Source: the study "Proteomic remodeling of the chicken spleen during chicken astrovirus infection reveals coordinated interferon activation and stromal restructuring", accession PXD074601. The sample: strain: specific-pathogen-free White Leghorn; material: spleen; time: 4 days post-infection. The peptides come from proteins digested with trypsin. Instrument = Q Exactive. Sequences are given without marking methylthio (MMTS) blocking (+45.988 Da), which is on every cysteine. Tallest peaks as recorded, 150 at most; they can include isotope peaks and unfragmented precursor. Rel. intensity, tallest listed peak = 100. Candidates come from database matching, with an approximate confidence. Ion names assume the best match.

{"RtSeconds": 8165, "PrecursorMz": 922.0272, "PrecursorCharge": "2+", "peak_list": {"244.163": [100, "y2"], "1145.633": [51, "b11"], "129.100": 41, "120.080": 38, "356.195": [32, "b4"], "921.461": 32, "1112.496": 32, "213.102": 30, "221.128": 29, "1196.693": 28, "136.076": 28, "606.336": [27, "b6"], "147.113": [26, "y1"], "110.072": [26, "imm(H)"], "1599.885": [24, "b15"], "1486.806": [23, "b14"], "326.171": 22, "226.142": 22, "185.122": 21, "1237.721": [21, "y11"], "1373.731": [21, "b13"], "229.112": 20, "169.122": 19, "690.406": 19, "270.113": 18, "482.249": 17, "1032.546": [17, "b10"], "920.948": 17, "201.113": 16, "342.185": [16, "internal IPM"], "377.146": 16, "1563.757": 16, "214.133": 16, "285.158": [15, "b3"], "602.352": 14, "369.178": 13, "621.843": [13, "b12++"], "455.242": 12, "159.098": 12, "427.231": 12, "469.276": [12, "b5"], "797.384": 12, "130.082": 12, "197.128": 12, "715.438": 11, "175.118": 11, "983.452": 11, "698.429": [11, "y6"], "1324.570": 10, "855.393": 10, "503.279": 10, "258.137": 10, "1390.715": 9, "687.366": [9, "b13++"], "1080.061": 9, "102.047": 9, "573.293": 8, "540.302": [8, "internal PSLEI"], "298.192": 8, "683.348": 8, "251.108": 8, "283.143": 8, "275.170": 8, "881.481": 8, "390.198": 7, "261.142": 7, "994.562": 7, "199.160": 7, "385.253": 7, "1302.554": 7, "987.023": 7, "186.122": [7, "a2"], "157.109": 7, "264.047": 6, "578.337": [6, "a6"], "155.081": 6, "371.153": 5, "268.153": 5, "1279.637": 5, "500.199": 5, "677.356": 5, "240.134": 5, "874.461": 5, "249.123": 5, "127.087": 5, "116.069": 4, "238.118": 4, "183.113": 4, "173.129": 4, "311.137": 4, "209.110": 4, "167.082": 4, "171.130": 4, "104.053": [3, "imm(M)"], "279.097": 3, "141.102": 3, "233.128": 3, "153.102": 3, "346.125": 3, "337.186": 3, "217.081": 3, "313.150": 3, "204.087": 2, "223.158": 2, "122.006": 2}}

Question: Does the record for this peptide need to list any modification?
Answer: No modification to report.

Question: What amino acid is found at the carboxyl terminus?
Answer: Residue: lysine (K).

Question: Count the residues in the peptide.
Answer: The peptide has 17 residues.

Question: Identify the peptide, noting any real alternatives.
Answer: NVAAIHPSLEIPMLIPK [0.99]

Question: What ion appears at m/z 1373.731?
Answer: m/z 1373.731 = b13; the first 13 residues (NVAAIHPSLEIPM), charge 1+.

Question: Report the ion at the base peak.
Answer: What appears at m/z 244.163 is y2, namely the last 2 residues (PK), charge 1+.

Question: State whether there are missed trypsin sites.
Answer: Count: 0.

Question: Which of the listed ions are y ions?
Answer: y1, y2, y6 and y11.